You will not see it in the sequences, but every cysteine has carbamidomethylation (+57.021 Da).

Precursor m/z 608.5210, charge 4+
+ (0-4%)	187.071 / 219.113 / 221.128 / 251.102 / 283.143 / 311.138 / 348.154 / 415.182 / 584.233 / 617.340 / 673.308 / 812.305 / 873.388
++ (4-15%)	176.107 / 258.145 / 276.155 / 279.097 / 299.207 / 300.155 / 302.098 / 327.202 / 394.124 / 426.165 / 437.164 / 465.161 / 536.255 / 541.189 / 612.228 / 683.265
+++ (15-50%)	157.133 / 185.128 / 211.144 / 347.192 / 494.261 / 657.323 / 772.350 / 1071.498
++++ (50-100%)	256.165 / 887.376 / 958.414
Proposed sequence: FTTSHPNDMADDLIEAHGTCAK
Assignment confidence: 0.60
Close rivals: none found
Fragment annotation: a2 = 221.128; y5 = 536.255; y6 = 673.308; y8 = 873.388
Probable second peptide in the scan: AALADDYFAEK (2+, m/z 607.29): b3 = 256.165; y2 = 276.155; b4 = 327.202; y3 = 347.192; y4 = 494.261; y5 = 657.323; y6 = 772.350; y7 = 887.376; y8 = 958.414; y9 = 1071.498

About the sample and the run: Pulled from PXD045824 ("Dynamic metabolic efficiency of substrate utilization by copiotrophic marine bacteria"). Species in the dataset: Alteromonas macleodii and Ruegeria pomeroyi DSS-3. Experimental condition: strain: DSS-3; material: cells; medium: acetate. The digesting enzyme was trypsin. The peptides were measured on Orbitrap Fusion.